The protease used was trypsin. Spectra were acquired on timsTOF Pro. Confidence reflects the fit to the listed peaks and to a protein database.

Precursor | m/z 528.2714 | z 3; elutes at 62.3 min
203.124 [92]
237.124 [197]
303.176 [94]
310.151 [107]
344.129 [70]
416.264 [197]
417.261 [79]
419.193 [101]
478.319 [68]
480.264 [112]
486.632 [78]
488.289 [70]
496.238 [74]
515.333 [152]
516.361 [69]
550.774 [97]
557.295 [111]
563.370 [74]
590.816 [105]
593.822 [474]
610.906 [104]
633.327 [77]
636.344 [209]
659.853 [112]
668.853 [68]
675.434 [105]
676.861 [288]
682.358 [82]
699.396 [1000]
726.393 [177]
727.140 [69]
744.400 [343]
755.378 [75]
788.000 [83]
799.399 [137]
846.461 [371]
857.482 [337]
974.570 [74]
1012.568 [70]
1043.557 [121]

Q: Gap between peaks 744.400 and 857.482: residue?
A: The spacing comes out at 113.082. That corresponds to leucine or isoleucine (L/I), residue mass 113.084.

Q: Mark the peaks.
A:
a(2): 203.124
y(2): 303.176
internal-TAH: 310.151
y(3): 416.264
y(4): 515.333
y(9)²⁺: 590.816
y(11)²⁺: 676.861
y(12)²⁺: 726.393
y(6): 744.400
y(7): 857.482
y(8): 1043.557

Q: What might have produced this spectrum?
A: {"MVTAHWLNDVLQR": "probable"}

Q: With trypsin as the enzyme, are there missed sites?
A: Count: 0.

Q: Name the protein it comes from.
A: BRCT domain-containing protein (EDS130_LOCUS23725, A0A814UA96, Adineta ricciae), residues 463 to 475; number of other genes with the same peptide: 9.

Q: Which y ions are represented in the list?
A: y2, y3, y4, y6, y7, y8, y9, y11 and y12.